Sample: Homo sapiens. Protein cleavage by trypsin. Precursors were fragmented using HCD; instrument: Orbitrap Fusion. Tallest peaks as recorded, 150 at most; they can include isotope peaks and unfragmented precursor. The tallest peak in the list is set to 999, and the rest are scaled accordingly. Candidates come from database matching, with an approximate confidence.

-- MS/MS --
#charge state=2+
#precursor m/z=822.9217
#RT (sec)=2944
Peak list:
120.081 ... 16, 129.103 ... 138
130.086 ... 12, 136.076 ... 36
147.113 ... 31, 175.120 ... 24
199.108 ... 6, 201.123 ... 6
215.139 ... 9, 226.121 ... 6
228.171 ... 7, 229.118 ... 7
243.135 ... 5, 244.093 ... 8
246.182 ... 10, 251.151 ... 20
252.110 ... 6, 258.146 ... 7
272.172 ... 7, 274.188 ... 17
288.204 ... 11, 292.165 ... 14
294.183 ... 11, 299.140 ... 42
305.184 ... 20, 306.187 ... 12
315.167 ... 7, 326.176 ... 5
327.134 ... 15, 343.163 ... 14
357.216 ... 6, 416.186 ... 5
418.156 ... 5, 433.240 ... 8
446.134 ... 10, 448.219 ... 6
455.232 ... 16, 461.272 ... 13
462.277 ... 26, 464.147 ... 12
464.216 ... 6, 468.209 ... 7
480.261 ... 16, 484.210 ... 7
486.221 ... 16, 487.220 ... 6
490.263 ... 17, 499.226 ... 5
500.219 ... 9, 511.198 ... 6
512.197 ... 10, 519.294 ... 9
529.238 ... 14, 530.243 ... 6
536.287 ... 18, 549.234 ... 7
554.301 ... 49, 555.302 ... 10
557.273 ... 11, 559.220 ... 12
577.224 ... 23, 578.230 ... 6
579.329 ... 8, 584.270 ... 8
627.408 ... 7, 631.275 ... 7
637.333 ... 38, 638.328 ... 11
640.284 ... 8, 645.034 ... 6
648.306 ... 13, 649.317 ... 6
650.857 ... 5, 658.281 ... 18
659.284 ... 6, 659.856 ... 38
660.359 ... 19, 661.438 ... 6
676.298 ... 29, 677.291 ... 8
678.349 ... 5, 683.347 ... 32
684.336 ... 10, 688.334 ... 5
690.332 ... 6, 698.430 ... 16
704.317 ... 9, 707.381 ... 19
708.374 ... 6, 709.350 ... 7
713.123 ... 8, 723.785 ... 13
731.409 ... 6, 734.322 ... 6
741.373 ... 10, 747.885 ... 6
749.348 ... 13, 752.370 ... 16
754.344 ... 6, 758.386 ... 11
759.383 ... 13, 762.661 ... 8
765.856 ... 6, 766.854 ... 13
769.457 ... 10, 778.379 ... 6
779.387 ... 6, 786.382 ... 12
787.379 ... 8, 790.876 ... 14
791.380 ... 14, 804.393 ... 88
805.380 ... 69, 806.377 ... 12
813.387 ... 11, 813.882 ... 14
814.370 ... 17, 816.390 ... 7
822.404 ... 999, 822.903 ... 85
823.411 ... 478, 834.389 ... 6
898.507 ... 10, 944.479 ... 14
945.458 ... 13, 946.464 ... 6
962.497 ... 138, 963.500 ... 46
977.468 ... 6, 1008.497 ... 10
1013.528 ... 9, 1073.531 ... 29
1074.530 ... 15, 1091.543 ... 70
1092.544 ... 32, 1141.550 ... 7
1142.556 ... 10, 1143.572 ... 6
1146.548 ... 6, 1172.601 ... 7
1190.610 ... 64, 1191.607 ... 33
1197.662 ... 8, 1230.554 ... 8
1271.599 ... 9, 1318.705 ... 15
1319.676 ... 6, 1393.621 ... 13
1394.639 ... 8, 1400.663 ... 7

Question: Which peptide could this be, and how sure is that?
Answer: YYKVEPLDFGGTQK, probability 0.99

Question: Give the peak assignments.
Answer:
imm F 120.081
y1-H2O 129.103
y1-NH3 130.086
imm Y 136.076
y1 147.113
int VE-CO 201.123
int KV 228.171
int VE 229.118
y2-NH3 258.146
int YK 292.165
a2 299.140
b2 327.134
int KVE 357.216
y4 433.240
b3 455.232
y5 490.263
b4-H2O 536.287
b4 554.301
b4 M+1 555.302
y6 637.333
y12-H2O^2 650.857
y12^2 659.856
y12^2 M+1 660.359
b5 683.347
y7 752.370
y9-H2O 944.479
y9-NH3 945.458
y9-NH3 M+1 946.464
y9 962.497
y9 M+1 963.500
b8 1008.497
y10-H2O 1073.531
y10-H2O M+1 1074.530
y10 1091.543
y10 M+1 1092.544
y11-H2O 1172.601
y11 1190.610
y11 M+1 1191.607
y12 1318.705

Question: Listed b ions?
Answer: b2, b3, b4, b5 and b8.

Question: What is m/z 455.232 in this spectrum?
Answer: mz=455.232; ion=b3; description=the first 3 residues (YYK), charge 1+

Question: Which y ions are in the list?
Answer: y1, y4, y5, y6, y7, y9, y10, y11 and y12.

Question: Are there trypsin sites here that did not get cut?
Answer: The missed-cleavage count is 1, with no cut after K3.